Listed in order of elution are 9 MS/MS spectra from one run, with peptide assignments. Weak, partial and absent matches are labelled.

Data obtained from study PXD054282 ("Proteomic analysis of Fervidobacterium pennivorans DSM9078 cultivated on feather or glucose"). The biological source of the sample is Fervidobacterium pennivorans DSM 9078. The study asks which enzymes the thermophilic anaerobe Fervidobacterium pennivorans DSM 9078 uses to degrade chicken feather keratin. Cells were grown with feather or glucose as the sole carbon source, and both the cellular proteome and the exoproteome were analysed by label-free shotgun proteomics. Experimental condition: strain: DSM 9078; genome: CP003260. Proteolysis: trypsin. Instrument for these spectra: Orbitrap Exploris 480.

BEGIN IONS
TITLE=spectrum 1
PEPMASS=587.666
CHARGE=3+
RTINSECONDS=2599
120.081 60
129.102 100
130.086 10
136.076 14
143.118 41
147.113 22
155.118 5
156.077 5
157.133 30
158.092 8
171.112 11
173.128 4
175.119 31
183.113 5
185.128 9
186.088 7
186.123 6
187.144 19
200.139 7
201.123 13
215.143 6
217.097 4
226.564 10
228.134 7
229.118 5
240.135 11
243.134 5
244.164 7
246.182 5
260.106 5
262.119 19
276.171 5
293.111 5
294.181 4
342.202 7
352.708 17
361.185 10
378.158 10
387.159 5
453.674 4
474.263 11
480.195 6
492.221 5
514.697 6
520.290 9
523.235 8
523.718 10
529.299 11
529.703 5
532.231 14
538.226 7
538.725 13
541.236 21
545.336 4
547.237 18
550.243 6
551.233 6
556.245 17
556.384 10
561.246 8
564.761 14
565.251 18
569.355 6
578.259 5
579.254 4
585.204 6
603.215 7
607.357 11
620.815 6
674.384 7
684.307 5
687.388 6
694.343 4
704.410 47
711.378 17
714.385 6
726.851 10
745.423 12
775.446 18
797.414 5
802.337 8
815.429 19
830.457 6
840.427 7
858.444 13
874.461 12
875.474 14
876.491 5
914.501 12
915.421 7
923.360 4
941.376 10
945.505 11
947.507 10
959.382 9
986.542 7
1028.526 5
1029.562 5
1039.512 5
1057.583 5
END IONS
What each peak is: 175.119 -> y1 +R, 607.357 -> y5, 704.410 -> y6 +P, 352.708 -> y6^2+, 775.446 -> y7 +A, 711.378 -> b6, 858.444 -> b7 +F, 986.542 -> b8 +K, 1057.583 -> b9 +A, 529.299 -> b9^2+, 158.092 -> y1-NH3, 687.388 -> y6-NH3, 520.290 -> b9-H2O^2+, 830.457 -> a7, 120.081 -> immonium F, 136.076 -> immonium Y
Candidates:
* QTRPVEFKAPGVIYR (85%)
* something else (15%)
Elemental formula: C81H129N23O21 | Protein match: ATP synthase subunit alpha (atpA, H9UB87) | Taxon: Fervidobacterium pennivorans | Measured neutral mass: 1759.976 Da | Specificity: one end was not made by the enzyme

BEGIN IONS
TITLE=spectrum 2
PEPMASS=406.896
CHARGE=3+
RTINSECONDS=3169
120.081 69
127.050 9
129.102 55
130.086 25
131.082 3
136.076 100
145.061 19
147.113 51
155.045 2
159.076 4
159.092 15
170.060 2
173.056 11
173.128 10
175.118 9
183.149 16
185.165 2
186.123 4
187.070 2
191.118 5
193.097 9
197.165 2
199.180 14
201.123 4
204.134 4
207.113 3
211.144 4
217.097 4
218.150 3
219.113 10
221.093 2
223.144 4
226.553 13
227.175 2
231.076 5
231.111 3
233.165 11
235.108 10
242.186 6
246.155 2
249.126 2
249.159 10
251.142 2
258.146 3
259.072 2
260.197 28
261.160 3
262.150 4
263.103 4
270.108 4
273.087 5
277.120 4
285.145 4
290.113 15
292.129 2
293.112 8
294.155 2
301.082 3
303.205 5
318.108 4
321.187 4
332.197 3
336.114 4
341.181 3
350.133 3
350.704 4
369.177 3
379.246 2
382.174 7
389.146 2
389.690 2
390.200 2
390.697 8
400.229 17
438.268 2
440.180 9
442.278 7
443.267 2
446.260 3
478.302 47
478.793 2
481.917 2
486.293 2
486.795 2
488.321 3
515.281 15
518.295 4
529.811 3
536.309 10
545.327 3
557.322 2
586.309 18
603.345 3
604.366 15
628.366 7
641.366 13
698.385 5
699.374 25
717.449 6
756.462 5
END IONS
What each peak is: 147.113 -> y1 +K, 303.205 -> y3 +GV, 515.281 -> y5 +PD, 258.146 -> y5^2+, 628.366 -> y6 +I, 756.462 -> y7 +K, 478.793 -> y9^2+ +SL, 536.309 -> y10^2+ +D, 263.103 -> b2 +FD, 350.133 -> b3 +S, 129.102 -> y1-H2O, 130.086 -> y1-NH3, 235.108 -> a2, 270.108 -> int. PDG, 369.177 -> int. PDGV, 120.081 -> immonium F
Candidates:
* FDSLKIPDGVK (99%)
Elemental formula: C56H91N13O17 | Protein match: ABC-type sugar transport system, periplasmic component (Ferpe_0452, H9UAP9) | Taxon: Fervidobacterium pennivorans | Measured neutral mass: 1217.666 Da | Specificity: one end was not made by the enzyme

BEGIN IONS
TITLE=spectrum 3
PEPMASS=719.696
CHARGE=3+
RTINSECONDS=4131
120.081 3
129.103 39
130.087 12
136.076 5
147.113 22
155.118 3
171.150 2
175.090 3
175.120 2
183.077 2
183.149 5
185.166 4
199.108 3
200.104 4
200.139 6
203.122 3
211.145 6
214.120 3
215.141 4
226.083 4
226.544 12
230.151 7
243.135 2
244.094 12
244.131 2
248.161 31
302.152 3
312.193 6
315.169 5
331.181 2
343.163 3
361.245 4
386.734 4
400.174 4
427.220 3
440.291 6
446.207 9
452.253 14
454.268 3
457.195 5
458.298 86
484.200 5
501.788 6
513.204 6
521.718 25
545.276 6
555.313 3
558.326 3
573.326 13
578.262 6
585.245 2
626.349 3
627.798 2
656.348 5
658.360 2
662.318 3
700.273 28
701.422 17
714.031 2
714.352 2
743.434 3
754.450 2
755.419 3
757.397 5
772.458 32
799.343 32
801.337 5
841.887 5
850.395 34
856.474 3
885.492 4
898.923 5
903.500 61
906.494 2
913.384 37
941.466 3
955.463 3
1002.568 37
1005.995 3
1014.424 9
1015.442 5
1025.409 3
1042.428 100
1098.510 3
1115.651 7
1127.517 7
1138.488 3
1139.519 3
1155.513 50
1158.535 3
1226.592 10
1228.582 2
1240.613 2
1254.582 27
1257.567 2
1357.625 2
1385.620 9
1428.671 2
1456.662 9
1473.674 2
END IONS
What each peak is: 147.113 -> y1 +K, 248.161 -> y2 +T, 361.245 -> y3 +L, 458.298 -> y4 +P, 573.326 -> y5 +D, 701.422 -> y6 +K, 772.458 -> y7 +A, 386.734 -> y7^2+, 903.500 -> y8 +M, 452.253 -> y8^2+, 1002.568 -> y9 +V, 501.788 -> y9^2+, 1115.651 -> y10 +L, 558.326 -> y10^2+, 484.200 -> b4, 585.245 -> b5 +T, 700.273 -> b6 +D, 799.343 -> b7 +V, 400.174 -> b7^2+, 913.384 -> b8 +N, 457.195 -> b8^2+, 1042.428 -> b9 +E, 521.718 -> b9^2+, 1155.513 -> b10 +L, 578.262 -> b10^2+, 1254.582 -> b11 +V, 627.798 -> b11^2+, 1385.620 -> b12 +M, 1456.662 -> b13 +A, 850.395 -> b15^2+ +KD, 898.923 -> b16^2+ +P, 955.463 -> b17^2+ +L, 1005.995 -> b18^2+ +T, 129.103 -> y1-H2O, 130.087 -> y1-NH3, 230.151 -> y2-H2O, 440.291 -> y4-H2O, 555.313 -> y5-H2O, 754.450 -> y7-H2O, 885.492 -> y8-H2O, 906.494 -> y16-H2O^2+, 1025.409 -> b9-NH3, 513.204 -> b9-NH3^2+, 1138.488 -> b10-NH3, 841.887 -> b15-NH3^2+, 1127.517 -> a10, 1226.592 -> a11, 1357.625 -> a12, 1428.671 -> a13, 183.149 -> int. PL-CO, 200.139 -> int. AK, 211.145 -> int. PL, 214.120 -> int. VN, 215.141 -> int. LT, 226.083 -> int. NE-H2O, 243.135 -> int. EL, 244.094 -> int. NE, 244.131 -> int. KD, 302.152 -> int. VMA, 312.193 -> int. PLT, 315.169 -> int. AKD, 331.181 -> int. MAK, 343.163 -> int. VNE, 427.220 -> int. DPLT, 446.207 -> int. MAKD, 454.268 -> int. KDPL
Candidates:
* C(pyrocam)PSRTDVNELVMAKDPLTK (70%)
* something else (30%)
Measured neutral mass: 2156.066 Da

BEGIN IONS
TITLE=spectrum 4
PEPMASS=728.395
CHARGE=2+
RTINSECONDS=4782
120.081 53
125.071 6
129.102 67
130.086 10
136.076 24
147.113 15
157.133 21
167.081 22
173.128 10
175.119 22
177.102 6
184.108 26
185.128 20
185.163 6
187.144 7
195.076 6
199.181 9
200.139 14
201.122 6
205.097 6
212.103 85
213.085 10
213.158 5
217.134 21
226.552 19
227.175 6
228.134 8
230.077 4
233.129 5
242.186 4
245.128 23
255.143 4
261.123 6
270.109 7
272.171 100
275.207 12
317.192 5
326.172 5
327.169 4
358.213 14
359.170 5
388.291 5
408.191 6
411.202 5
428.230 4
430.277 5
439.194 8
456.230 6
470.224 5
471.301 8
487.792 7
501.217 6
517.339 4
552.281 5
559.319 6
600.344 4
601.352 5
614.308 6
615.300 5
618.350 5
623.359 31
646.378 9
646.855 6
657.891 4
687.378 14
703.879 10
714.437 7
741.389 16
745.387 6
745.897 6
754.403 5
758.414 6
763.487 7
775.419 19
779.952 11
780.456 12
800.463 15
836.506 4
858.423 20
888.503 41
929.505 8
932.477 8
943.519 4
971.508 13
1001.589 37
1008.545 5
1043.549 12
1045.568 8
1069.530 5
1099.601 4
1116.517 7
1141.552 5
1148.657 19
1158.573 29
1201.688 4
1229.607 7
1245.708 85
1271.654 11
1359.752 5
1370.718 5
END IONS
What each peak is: 175.119 -> y1 +R, 317.192 -> y3 +AA, 430.277 -> y4 +L, 559.319 -> y5 +E, 687.378 -> y6 +Q, 800.463 -> y7 +L, 929.505 -> y8 +E, 1043.549 -> y9 +N, 1158.573 -> y10 +D, 1271.654 -> y11 +I, 185.128 -> b2 +AL, 1141.552 -> y10-NH3, 157.133 -> a2
Candidates:
* ALIDNELQELAAR (90%)
Elemental formula: C62H106N18O22 | Protein match: PAS domain S-box/diguanylate cyclase (GGDEF) domain-containing protein (Ferpe_0525, H9UAX0) | Taxon: Fervidobacterium pennivorans | Measured neutral mass: 1454.775 Da | Specificity: one end was not made by the enzyme

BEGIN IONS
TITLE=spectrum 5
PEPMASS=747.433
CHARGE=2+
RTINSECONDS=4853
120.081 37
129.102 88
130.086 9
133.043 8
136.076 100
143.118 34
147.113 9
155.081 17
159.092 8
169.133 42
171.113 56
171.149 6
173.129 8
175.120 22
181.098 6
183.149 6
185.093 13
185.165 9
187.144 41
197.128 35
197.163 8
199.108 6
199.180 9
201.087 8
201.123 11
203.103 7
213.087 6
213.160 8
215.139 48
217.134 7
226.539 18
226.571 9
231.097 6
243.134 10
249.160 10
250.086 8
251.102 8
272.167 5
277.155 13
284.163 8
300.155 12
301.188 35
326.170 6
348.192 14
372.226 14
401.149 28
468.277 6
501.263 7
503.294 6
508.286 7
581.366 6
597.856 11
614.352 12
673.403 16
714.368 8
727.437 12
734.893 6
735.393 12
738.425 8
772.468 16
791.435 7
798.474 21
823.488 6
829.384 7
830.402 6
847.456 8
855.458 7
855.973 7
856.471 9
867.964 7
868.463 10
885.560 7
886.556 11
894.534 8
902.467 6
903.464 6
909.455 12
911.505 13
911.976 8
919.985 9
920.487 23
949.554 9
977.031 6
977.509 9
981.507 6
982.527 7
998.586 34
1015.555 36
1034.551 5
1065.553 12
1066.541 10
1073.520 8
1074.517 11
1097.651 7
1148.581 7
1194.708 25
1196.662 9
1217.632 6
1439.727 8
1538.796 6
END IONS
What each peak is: 147.113 -> y1 +K, 301.188 -> y3 +PG, 372.226 -> y4 +A, 501.263 -> y5 +E, 614.352 -> y6 +L, 727.437 -> y7 +L, 798.474 -> y8 +A, 998.586 -> y10 +SL, 1097.651 -> y11 +V, 1194.708 -> y12 +P, 597.856 -> y12^2+, 171.113 -> b2 +VA, 300.155 -> b3 +E, 129.102 -> y1-H2O, 130.086 -> y1-NH3, 284.163 -> y3-NH3, 894.534 -> y9-NH3, 143.118 -> a2, 738.425 -> parent-H2O^2+, 326.170 -> int. EPV, 581.366 -> int. PVSLAL
Candidates:
* VAEPVSLALLEAPGK (99%)
Elemental formula: C68H116N16O21 | Protein match: Probable glycine dehydrogenase (decarboxylating) subunit 1 (gcvPA, H9UCE7) | Taxon: Fervidobacterium pennivorans | Measured neutral mass: 1492.851 Da | Specificity: one end was not made by the enzyme

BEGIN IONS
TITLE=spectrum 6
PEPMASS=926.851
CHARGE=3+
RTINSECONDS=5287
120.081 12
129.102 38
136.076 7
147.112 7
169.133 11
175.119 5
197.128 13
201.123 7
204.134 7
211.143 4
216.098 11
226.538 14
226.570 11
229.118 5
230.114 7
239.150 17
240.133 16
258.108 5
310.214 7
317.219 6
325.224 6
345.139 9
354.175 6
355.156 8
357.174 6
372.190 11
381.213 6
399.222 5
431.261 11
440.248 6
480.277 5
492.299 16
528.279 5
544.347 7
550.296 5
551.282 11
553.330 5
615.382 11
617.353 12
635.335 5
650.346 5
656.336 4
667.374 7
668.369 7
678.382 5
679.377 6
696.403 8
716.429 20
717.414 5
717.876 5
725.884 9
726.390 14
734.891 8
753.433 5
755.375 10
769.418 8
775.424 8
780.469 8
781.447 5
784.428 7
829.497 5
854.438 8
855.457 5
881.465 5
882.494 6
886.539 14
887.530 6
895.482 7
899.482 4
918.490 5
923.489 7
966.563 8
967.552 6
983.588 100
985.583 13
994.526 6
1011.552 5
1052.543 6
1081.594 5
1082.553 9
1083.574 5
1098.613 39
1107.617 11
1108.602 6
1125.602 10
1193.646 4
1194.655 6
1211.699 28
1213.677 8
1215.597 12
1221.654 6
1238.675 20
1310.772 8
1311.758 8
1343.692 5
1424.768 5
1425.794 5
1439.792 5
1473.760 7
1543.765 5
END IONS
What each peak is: 147.112 -> y1 +K, 204.134 -> y2 +G, 317.219 -> y3 +L, 431.261 -> y4 +N, 544.347 -> y5 +L, 615.382 -> y6 +A, 716.429 -> y7 +T, 886.539 -> y9 +GI, 983.588 -> y10 +P, 492.299 -> y10^2+, 1098.613 -> y11 +D, 1310.772 -> y13 +VI, 372.190 -> b3 +QKD, 696.403 -> b6 +PVK, 1011.552 -> b8 +W(ox)L, 734.891 -> b12^2+, 784.428 -> b13^2+ +V, 129.102 -> y1-H2O, 966.563 -> y10-NH3, 1081.594 -> y11-NH3, 239.150 -> b2-H2O, 240.133 -> b2-NH3, 120.081 -> b2-H2O^2+, 354.175 -> b3-H2O, 550.296 -> b5-H2O, 551.282 -> b5-NH3, 679.377 -> b6-NH3, 994.526 -> b8-NH3, 1107.617 -> b9-NH3, 1194.655 -> b10-NH3, 725.884 -> b12-H2O^2+, 775.424 -> b13-H2O^2+, 169.133 -> int. PV-CO, 197.128 -> int. PV, 201.123 -> int. LS, 216.098 -> int. SQ, 229.118 -> int. EV, 230.114 -> int. QE-CO, 258.108 -> int. QE, 325.224 -> int. PVK, 345.139 -> int. SQE, 357.174 -> int. QEV, 440.248 -> int. KDPV, 553.330 -> int. PGITAL, 726.390 -> b12-H2O^2+ isotope
Candidates:
* QKDPVKW(ox)LLSQEVIDPGITALNLGK (75%)
* something else (25%)
Measured neutral mass: 2777.531 Da

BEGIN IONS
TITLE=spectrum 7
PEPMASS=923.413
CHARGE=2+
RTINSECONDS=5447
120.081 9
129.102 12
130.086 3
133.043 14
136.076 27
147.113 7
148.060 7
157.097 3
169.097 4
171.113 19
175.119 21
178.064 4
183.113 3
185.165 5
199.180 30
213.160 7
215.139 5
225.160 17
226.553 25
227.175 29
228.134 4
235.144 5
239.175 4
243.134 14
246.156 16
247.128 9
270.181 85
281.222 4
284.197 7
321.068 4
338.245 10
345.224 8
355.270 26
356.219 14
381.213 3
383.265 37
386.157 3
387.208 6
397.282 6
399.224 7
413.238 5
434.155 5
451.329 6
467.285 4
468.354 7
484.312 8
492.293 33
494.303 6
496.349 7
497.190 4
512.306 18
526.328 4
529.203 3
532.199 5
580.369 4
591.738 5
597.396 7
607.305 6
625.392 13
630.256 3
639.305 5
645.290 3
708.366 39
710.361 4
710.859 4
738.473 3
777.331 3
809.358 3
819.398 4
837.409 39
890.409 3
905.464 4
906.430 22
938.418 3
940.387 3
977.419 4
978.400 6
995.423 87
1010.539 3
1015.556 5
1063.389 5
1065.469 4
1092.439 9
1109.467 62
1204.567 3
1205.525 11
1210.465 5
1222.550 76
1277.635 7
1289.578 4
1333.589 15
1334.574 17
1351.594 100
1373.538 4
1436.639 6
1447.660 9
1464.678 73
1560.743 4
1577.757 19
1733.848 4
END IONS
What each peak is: 148.060 -> y1 +E, 247.128 -> y2 +V, 809.358 -> y6, 227.175 -> b2 +LL, 387.208 -> b3 +C(cam), 1289.578 -> b10, 645.290 -> b10^2+, 1436.639 -> b11 +F, 890.409 -> b7-H2O, 199.180 -> a2, 120.081 -> immonium F, 133.043 -> immonium C(cam), 136.076 -> immonium Y
Candidates:
* LLC(cam)C(cam)LTFEHDFYVE (30%)
* something else (70%)
Measured neutral mass: 1844.811 Da

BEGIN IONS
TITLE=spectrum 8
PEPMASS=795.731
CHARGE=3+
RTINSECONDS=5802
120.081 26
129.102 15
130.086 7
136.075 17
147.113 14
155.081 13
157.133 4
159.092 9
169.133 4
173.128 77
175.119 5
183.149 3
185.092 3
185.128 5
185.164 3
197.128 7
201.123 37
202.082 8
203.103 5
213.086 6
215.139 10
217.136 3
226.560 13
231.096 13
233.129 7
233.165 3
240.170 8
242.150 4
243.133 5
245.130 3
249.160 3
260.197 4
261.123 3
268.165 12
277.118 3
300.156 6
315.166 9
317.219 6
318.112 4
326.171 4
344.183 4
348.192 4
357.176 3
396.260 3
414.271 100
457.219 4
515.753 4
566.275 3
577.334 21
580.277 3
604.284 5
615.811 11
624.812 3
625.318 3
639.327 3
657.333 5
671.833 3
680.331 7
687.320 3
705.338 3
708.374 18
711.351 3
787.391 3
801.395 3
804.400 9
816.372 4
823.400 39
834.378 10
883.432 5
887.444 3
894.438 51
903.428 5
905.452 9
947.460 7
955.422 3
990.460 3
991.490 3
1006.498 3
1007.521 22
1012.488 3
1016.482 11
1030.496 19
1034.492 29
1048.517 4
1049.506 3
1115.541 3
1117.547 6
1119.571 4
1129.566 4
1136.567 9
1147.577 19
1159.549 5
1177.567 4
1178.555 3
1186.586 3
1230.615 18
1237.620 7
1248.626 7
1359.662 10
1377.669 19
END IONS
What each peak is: 147.113 -> y1 +K, 260.197 -> y2 +I, 317.219 -> y3 +G, 414.271 -> y4 +P, 577.334 -> y5 +Y, 708.374 -> y6 +M, 823.400 -> y7 +D, 894.438 -> y8 +A, 1007.521 -> y9 +L, 1136.567 -> y10 +E, 1237.620 -> y11 +T, 201.123 -> b2 +TV, 348.192 -> b3 +F, 657.333 -> b6 +ATH, 804.400 -> b7 +F, 905.452 -> b8 +T, 1034.492 -> b9 +E, 1147.577 -> b10 +L, 1248.626 -> b11 +T, 624.812 -> b11^2+, 1377.669 -> b12 +E, 129.102 -> y1-H2O, 130.086 -> y1-NH3, 396.260 -> y4-H2O, 639.327 -> b6-H2O, 887.444 -> b8-H2O, 1016.482 -> b9-H2O, 1129.566 -> b10-H2O, 1230.615 -> b11-H2O, 615.811 -> b11-H2O^2+, 1359.662 -> b12-H2O, 680.331 -> b12-H2O^2+, 173.128 -> a2, 1006.498 -> a9, 155.081 -> int. PG, 157.133 -> int. LA-CO, 185.128 -> int. LA, 197.128 -> int. LT-H2O, 203.103 -> int. TE-CO, 213.086 -> int. TE-H2O, 215.139 -> int. LT, 231.096 -> int. TE, 233.129 -> int. YP-CO, 243.133 -> int. EL, 261.123 -> int. YP, 268.165 -> int. PGI, 300.156 -> int. LAD, 318.112 -> int. ADM, 326.171 -> int. TEL-H2O, 344.183 -> int. TEL, 457.219 -> int. FATH, 120.081 -> immonium F, 136.075 -> immonium Y, 625.318 -> b11^2+ isotope
Candidates:
* TVFATHFTELTELADMYPGIK picked at isotope +1 (99%)
Elemental formula: C110H166N24O33S | Protein match: DNA mismatch repair protein MutS (mutS, H9UDG6) | Taxon: Fervidobacterium pennivorans | Measured neutral mass: 2384.171 Da (M+1 peak)

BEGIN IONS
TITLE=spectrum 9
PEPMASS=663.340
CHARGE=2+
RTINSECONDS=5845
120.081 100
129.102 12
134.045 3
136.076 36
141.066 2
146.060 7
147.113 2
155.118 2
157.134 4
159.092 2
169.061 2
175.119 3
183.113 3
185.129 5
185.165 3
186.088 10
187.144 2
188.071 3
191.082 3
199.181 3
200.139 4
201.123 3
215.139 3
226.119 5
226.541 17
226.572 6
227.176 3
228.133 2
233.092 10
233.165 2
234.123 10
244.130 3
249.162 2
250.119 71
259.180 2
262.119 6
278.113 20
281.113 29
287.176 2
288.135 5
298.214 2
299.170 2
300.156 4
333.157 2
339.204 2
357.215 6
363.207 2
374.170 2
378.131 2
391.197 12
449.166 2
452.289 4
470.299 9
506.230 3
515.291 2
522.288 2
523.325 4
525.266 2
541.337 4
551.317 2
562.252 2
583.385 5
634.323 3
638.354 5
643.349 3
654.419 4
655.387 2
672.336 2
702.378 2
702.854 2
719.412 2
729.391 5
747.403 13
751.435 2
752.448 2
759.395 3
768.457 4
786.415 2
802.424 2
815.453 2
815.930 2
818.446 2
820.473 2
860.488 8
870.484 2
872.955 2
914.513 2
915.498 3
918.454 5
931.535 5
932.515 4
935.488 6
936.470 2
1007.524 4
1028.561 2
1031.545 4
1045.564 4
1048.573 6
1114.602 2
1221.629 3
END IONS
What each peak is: 134.045 -> y1 +D, 281.113 -> y2 +F, 935.488 -> y8, 1048.573 -> y9 +L, 278.113 -> b2 +NY, 391.197 -> b3 +L, 506.230 -> b4 +D, 634.323 -> b5 +K, 747.403 -> b6 +L, 860.488 -> b7 +I, 931.535 -> b8 +A, 1045.564 -> b9 +N, 378.131 -> y3-NH3, 449.166 -> y4-NH3, 562.252 -> y5-NH3, 918.454 -> y8-NH3, 1031.545 -> y9-NH3, 374.170 -> b3-NH3, 729.391 -> b6-H2O, 914.513 -> b8-NH3, 250.119 -> a2, 363.207 -> a3, 719.412 -> a6, 157.134 -> int. IA-CO, 185.129 -> int. IA, 186.088 -> int. AN, 199.181 -> int. LI-CO, 227.176 -> int. LI, 234.123 -> int. NF-CO, 244.130 -> int. DK, 262.119 -> int. NF, 298.214 -> int. LIA, 299.170 -> int. IAN, 333.157 -> int. ANF, 357.215 -> int. LDK, 470.299 -> int. LDKL, 120.081 -> immonium F, 136.076 -> immonium Y
Candidates:
* NYLDKLIANFD (99%)
Elemental formula: C61H92N14O19 | Protein match: EDD domain protein, DegV family (Ferpe_0892, H9UBW1) | Taxon: Fervidobacterium pennivorans | Measured neutral mass: 1324.665 Da | Specificity: one end was not made by the enzyme